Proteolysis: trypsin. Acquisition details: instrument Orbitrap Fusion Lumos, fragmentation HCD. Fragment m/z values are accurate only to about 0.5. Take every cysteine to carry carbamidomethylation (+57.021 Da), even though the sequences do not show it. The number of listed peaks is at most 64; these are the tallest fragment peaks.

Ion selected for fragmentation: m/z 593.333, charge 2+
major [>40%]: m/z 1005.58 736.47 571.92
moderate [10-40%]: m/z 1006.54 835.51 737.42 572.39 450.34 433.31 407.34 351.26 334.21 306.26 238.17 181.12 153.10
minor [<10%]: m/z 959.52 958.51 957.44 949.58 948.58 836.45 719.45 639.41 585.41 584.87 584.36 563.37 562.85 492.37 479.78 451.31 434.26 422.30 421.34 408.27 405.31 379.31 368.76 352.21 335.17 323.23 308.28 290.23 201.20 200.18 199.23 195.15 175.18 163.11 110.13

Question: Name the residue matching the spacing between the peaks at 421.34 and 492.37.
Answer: Here the gap is 71.03, a match for alanine (A) with its residue mass of 71.04.

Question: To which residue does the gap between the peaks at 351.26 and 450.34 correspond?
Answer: Observed 99.08, residue mass 99.07, matched to valine (V).

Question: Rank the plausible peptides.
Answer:
#1 (carb)-HGLVPFAFVR	highly likely, 90%

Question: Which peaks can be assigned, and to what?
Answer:
ion	m/z
Imm-H	110.13
a1+	153.10
y1+	175.18
b1+	181.12
b2+	238.17
a3+	323.23
b3-NH3+	334.21
b3+	351.26
b3+ M+1	352.21
y3+	421.34
a4+	422.30
b4-NH3+	433.31
b4-NH3+ M+1	434.26
b4+	450.34
b4+ M+1	451.31
y4+	492.37
parent-H2O++	584.36
y5+	639.41
y6-NH3+	719.45
y6+	736.47
y6+ M+1	737.42
y7+	835.51
y7+ M+1	836.45
y8+	948.58
y8+ M+1	949.58
y9+	1005.58
y9+ M+1	1006.54

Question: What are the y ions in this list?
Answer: y1, y3, y4, y5, y6, y7, y8 and y9.

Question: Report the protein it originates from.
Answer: Serine/arginine-rich splicing factor 9 (SRSF9, Q13242), residues 49 to 58.

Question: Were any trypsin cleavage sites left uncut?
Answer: None present.

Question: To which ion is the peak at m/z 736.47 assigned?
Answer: The ion observed at m/z 736.47 is y6+. It represents the last 6 residues (PFAFVR), charge 1+.